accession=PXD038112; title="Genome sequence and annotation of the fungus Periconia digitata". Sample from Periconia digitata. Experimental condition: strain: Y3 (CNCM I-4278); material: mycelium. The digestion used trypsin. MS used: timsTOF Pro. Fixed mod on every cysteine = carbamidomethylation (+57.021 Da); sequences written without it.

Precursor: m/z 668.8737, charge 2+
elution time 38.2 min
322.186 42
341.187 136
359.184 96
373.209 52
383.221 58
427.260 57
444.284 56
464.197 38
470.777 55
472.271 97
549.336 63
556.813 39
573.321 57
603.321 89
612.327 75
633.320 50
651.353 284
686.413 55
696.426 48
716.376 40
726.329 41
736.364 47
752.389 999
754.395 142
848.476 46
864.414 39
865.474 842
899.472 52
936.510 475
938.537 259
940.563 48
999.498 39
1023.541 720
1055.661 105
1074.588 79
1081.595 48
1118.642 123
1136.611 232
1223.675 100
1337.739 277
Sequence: ISLSALTETVFR
Posterior probability: 0.99
Intensity explained: 69% | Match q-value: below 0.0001 | Protein match: PCI domain-containing protein (PDIGIT_LOCUS12183, A0A9W4UPF7) | Location: 278-289 | Protein's organism: Periconia digitata | Neutral mass: 1335.733 Da | Residues whose order the peaks leave open: E8-V10, F11-R12
Marked peaks: y2 at 322.186; y5 at 651.353; y6 at 752.389; y7 at 865.474; y8 at 936.510; y9 at 1023.541; y10 at 1136.611; y11 at 1223.675; y11^2 at 612.327; b5 at 472.271; b7 at 686.413; y5-18 at 633.320; y10-18 at 1118.642; y11-18^2 at 603.321; b4-18 at 383.221; int(SALT) at 373.209